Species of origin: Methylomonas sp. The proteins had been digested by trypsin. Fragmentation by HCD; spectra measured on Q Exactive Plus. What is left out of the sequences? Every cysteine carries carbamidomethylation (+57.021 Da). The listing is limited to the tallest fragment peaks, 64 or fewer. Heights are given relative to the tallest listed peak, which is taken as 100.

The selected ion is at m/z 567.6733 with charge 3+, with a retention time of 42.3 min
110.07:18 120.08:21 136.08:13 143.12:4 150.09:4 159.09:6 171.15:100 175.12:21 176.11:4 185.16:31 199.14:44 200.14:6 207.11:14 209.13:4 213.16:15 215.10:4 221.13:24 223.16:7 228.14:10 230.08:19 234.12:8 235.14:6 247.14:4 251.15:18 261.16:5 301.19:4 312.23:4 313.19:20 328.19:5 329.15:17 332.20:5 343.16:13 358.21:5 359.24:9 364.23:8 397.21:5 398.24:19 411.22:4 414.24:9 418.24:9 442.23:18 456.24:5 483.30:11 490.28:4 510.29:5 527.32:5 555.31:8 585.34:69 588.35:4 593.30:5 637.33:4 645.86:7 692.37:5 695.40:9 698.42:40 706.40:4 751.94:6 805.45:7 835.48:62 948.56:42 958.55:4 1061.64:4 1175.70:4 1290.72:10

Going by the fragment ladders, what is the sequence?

With a charge of 3+, the precursor at m/z 567.6733 amounts to 1699.998 Da as a neutral molecule.

The y-ion series, read from the C-terminus, with a start of 19.018 (water plus a proton):
y1 175.12: +156.10 = R
y3 359.24: +184.12 = a gap (could be A + L/I, in either order)
y5 585.34: +226.10 = a gap (could be E + P, in either order)
y6 698.42: +113.08 = L/I
y7 835.48: +137.06 = H
y8 948.56: +113.08 = L/I
y9 1061.64: +113.08 = L/I
y10 1175.70: +114.06 = N
y11 1290.72: +115.02 = D
Whole peptide (MH+) minus the last y ion: 410.29 = an open gap

Stepping through the b ions from the N-terminus, beginning from a proton (1.007):
b2 199.14: +198.13 = perhaps V + V
b3 312.23: +113.09 = L/I

Given the precursor mass, the b ion at 312.23 and the y ion at 1290.72 break bonds that are 99.06 apart: V

What the steps support is [198.13 Da]LVDNLLHL[226.10 Da][184.12 Da]R; they leave the rest open. Each L may be isoleucine.

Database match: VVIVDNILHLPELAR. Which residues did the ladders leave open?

- VV: calculated 198.137, observed 198.13
- PE: calculated 226.095, observed 226.10
- LA: calculated 184.121, observed 184.12
Calculated mass 1699.998 Da; observed 1699.998 Da.

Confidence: confident
Ion assignments: imm. H 110.07; a2+ 171.15; y1+ 175.12; internal VI-CO 185.16; b2+ 199.14; internal VI 213.16; internal VD 215.10; internal LH-CO 223.16; internal DN 230.08; internal LH 251.15; b3+ 312.23; internal IVD 328.19; internal VDN 329.15; internal DNI 343.16; y3+ 359.24; internal ILH 364.23; internal PELA 411.22; y7++ 418.24; internal IVDN 442.23; internal DNIL 456.24; y5+ 585.34; y10++ 588.35; y11++ 645.86; y12++ 695.40; y6+ 698.42; y13++ 751.94; y7+ 835.48; y8+ 948.56; y9+ 1061.64; y10+ 1175.70; y11+ 1290.72